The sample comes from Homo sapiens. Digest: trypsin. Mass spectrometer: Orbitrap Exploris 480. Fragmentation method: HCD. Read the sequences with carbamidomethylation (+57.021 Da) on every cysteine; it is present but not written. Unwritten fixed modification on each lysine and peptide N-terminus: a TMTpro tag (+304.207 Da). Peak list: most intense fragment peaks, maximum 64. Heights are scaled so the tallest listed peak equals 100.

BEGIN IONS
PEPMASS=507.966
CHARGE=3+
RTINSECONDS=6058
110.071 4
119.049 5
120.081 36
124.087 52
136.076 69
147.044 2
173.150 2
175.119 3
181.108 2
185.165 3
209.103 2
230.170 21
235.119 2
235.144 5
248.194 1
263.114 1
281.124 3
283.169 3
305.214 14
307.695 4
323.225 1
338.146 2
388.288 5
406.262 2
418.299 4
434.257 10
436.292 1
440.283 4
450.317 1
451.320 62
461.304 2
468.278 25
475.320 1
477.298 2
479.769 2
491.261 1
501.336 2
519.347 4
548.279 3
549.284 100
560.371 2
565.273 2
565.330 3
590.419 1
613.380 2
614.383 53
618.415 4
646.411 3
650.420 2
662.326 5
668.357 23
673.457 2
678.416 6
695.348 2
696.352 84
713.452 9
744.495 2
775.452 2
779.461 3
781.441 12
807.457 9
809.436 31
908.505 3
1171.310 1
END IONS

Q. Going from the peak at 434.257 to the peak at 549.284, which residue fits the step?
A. gap=115.027; residue=aspartate (D); residue mass=115.027

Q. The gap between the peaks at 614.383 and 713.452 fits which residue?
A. Between the peaks lies a gap of 99.069, matching valine (V), for which the residue mass is 99.068.

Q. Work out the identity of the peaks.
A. immonium F = 120.081, immonium Y = 136.076, tag ion = 305.214, y2^2+ = 307.695, a1 = 406.262, b1 = 434.257, y1 = 451.320, b2 = 549.284, y2 = 614.383, a3 = 668.357, b3 = 696.352, y3 = 713.452, a4 = 781.441, b4 = 809.436, b5 = 908.505

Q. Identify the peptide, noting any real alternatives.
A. EDFLVYK
Confidence: very strong

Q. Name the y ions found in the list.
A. y1, y2 and y3.

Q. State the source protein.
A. Golgi integral membrane protein 4 (GOLIM4, O00461), residues 87 to 93.